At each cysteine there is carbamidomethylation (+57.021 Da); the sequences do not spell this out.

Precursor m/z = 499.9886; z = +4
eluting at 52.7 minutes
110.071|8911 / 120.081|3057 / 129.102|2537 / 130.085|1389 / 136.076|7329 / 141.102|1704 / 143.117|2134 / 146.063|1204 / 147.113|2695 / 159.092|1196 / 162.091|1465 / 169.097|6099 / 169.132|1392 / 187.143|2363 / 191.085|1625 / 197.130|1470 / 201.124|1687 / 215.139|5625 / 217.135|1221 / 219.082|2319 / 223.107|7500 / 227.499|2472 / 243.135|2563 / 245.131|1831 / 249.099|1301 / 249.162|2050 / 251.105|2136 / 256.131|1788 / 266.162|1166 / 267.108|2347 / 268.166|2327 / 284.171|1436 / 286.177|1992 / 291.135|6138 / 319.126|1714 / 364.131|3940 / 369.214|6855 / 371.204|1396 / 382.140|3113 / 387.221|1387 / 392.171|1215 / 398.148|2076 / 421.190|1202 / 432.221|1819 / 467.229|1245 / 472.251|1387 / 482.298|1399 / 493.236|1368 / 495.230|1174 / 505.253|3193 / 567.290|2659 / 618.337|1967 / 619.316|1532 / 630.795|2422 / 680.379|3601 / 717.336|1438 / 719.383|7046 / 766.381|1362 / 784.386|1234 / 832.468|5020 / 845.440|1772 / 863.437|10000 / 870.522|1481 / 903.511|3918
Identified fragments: {"863.44": "y7", "110.07": "imm H", "136.08": "imm Y", "364.13": "b3-H2O", "382.14": "b3", "120.08": "imm F", "147.11": "y1", "129.10": "y1-H2O", "630.80": "y10++", "219.08": "b2", "398.15": "int(MEH)", "432.22": "y7++", "256.13": "y6+++", "845.44": "y7-H2O", "191.09": "a2", "619.32": "y5", "717.34": "int(PFFTSH)", "284.17": "y2", "371.20": "y3", "130.09": "y1-NH3", "472.25": "y4", "766.38": "y6", "467.23": "a4", "495.23": "b4", "266.16": "y2-H2O"}
What it could be:
* MSYLELMEHPFFTSHK (99%)
Modifications: none
Molecular formula: C92H133N21O25S2
Matched intensity: 40%
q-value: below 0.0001
Protein: mitogen-activated protein kinase kinase (MAP2K3, A4IFH7)
Protein positions: 314-329
Taxon: Bos taurus
Stretches of unproven order: M1-S2, E5-L6, M7-H9

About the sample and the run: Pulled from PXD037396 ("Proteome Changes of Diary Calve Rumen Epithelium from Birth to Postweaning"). The sample derives from Bos taurus. Experimental condition: strain: Holstein; material: rumen epithelium. The peptides result from digestion with trypsin. Measured on Q Exactive HF (HCD).